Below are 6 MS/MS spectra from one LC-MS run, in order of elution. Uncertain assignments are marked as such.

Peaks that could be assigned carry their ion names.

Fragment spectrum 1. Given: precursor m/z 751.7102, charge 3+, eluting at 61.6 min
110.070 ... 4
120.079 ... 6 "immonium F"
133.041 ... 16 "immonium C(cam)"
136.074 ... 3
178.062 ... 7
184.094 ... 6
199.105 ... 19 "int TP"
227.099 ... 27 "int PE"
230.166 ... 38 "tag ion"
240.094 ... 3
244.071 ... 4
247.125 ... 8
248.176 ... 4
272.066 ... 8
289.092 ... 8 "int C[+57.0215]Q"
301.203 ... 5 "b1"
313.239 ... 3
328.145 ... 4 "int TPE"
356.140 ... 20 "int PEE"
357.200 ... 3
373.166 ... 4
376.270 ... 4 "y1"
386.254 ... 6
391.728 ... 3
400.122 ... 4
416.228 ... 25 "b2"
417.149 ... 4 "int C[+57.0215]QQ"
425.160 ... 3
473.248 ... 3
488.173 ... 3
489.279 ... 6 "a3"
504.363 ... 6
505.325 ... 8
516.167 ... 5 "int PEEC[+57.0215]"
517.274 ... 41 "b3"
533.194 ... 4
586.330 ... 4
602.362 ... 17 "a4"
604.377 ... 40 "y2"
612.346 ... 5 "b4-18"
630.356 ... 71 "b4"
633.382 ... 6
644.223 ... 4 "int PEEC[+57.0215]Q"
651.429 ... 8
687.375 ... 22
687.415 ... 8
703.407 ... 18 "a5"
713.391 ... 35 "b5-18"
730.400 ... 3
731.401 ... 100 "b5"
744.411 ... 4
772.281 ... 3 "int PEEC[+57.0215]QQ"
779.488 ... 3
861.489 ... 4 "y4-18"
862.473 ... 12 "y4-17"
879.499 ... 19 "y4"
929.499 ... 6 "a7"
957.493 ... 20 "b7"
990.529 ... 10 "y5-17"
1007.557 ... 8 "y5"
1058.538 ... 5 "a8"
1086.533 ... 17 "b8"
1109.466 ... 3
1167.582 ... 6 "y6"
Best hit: [+229.1629]-ADTLTPEEC[+57.0215]QQFK[+100.0160]K[+229.1629]
Confidence: 0.75

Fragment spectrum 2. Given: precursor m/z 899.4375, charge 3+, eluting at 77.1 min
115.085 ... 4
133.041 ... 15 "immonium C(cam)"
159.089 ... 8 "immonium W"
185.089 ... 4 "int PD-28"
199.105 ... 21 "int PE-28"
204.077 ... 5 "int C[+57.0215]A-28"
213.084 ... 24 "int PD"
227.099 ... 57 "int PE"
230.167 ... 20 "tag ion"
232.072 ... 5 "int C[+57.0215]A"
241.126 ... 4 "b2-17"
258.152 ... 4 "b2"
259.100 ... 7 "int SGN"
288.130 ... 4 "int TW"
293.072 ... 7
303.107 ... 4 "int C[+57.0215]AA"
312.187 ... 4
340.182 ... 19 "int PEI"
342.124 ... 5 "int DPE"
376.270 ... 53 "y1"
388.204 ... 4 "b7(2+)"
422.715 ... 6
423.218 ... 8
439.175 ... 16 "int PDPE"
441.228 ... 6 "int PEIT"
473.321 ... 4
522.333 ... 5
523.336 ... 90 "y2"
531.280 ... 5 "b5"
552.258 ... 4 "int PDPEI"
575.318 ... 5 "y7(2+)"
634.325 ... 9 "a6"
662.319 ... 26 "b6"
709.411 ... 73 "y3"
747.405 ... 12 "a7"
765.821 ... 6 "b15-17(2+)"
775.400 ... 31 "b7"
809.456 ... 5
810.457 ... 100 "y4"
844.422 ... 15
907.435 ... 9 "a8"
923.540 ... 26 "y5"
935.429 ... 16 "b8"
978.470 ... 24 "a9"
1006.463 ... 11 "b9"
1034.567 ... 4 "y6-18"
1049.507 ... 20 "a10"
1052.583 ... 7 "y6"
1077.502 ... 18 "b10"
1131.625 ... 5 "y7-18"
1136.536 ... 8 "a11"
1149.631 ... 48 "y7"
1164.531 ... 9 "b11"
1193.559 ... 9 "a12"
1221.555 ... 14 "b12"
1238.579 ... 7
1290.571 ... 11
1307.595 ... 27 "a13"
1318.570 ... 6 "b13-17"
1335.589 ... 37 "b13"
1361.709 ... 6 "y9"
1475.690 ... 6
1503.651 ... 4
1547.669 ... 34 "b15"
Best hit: TRTATMLC[+57.0215]AASGNPDPEITWFK[+229.1629]
Confidence: 0.99
Mods: carbamidomethylation on C8 and a TMT 6/10/11-plex tag on K22
Calculated monoisotopic mass: 2695.3301 Da

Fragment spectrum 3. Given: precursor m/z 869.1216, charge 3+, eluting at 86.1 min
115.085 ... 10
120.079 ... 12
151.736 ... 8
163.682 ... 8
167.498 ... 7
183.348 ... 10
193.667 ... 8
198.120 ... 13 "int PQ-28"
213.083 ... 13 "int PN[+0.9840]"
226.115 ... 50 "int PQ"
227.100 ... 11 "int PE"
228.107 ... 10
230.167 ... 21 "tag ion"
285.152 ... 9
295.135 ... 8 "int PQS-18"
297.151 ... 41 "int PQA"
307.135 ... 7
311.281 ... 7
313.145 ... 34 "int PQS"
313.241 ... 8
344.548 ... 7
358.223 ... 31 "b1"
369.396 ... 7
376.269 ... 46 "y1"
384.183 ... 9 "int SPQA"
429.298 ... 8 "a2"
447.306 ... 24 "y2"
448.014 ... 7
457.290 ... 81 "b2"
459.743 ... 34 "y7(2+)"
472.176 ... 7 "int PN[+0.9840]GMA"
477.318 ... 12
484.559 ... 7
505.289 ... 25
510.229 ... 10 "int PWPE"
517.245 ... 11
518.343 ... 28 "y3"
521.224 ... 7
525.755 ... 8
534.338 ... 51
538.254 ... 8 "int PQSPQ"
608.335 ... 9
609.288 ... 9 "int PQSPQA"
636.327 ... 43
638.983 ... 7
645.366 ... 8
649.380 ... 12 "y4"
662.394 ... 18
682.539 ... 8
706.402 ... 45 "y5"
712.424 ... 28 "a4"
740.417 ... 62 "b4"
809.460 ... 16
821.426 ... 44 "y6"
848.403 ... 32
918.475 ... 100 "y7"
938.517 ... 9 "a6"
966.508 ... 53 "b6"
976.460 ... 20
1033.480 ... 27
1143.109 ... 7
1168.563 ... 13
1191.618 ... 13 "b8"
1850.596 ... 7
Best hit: [+229.1629]-QVPWPEPQSPQALPN[+0.9840]GMAAK[+229.1629]
Confidence: 0.90
Mods: a TMT 6/10/11-plex tag on the N-terminus, deamidation on N15 and a TMT 6/10/11-plex tag on K20
Calculated monoisotopic mass: 2604.3776 Da

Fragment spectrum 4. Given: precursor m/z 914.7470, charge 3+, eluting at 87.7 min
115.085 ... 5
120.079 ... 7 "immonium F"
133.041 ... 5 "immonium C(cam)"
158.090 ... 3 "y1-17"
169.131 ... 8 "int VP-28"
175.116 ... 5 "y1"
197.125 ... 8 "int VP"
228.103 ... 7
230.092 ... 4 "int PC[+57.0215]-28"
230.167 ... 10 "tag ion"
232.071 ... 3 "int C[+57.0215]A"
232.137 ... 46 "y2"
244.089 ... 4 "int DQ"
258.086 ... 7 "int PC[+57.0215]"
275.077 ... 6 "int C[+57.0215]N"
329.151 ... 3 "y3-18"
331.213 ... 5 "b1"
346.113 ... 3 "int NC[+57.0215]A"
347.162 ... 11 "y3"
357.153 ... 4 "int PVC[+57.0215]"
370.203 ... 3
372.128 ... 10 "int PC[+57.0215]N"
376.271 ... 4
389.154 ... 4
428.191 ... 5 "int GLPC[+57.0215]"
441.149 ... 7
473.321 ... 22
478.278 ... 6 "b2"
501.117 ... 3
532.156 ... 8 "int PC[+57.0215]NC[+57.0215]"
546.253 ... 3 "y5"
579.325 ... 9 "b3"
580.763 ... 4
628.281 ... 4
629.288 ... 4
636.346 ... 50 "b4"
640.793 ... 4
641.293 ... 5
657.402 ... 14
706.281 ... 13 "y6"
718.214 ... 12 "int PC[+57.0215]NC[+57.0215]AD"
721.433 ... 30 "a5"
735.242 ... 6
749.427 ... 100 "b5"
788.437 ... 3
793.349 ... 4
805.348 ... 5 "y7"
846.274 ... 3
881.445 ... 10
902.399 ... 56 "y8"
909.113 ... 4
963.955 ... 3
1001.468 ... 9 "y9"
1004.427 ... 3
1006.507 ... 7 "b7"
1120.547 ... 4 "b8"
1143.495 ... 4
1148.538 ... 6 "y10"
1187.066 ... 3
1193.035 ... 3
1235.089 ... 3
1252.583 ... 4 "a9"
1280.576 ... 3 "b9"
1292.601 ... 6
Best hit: [+229.1629]-TFTGLPC[+57.0215]NC[+57.0215]ADQFVPVC[+57.0215]AQN[+0.9840]GR
Confidence: 0.99
Mods: a TMT 6/10/11-plex tag on the N-terminus, carbamidomethylation on C7, carbamidomethylation on C9, carbamidomethylation on C17 and deamidation on N20
Calculated monoisotopic mass: 2741.2563 Da

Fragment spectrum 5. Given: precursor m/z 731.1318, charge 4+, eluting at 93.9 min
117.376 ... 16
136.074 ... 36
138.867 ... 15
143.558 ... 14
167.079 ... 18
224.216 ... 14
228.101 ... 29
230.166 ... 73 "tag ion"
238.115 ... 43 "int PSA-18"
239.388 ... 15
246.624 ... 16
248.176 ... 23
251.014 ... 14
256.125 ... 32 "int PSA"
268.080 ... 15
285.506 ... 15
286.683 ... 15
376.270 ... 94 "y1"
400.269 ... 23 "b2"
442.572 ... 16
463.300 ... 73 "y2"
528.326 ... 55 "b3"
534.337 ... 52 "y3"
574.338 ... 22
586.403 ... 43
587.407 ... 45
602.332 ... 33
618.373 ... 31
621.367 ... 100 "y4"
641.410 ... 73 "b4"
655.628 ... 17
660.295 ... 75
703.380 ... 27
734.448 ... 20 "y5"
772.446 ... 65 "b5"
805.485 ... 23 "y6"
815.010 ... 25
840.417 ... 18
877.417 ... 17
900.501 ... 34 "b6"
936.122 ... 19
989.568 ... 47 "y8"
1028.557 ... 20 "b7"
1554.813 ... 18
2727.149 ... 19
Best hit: [+229.1629]-AVQLMQQM[+15.9949]ANSN[+0.9840]GSILPSALSASK[+229.1629]
Confidence: 0.75
Close rivals: [+229.1629]-AVQLMQQM[+15.9949]AN[+0.9840]SNGSILPSALSASK[+229.1629] (prob. 0.15)

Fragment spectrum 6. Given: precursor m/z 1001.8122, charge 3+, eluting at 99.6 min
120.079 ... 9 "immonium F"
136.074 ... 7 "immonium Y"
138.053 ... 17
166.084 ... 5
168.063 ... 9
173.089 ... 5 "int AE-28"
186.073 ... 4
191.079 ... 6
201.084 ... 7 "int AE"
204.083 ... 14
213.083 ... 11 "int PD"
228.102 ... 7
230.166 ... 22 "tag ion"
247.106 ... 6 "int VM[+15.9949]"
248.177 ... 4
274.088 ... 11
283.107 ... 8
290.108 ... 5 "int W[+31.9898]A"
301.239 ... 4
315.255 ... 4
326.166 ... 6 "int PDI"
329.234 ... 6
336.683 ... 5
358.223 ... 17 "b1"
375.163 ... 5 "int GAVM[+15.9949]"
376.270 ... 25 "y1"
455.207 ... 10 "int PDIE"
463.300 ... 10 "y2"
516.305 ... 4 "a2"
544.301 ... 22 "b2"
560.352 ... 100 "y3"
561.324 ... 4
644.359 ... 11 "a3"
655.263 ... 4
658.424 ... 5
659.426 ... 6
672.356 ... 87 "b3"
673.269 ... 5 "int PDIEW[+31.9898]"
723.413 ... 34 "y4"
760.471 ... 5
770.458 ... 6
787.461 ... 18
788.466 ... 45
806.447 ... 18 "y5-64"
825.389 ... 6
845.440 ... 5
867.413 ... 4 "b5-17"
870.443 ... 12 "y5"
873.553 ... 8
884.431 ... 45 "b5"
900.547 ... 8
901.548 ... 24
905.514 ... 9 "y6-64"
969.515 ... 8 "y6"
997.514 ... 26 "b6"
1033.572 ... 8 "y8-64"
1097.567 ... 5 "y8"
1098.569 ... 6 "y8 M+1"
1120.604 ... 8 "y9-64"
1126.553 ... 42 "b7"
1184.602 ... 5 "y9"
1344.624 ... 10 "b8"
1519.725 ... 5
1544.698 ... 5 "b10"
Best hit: [+229.1629]-QWQPDIEW[+31.9898]AEQFSGAVM[+15.9949]YPSK[+229.1629]
Confidence: 0.90
Mods: a TMT 6/10/11-plex tag on the N-terminus, dioxidation on W8, oxidation on M17 and a TMT 6/10/11-plex tag on K21
Calculated monoisotopic mass: 3002.4526 Da

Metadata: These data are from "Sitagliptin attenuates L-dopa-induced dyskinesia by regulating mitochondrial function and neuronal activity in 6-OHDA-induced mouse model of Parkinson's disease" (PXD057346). Origin (species): Mus musculus. Sample conditions: run type: fraction series; material: striatum; mixed conditions: vehicle + L-dopa and sitagliptin + L-dopa; fraction: fraction 01. Peptides were generated by digestion with trypsin. Mass spectrometer Orbitrap Exploris 240, fragmentation HCD.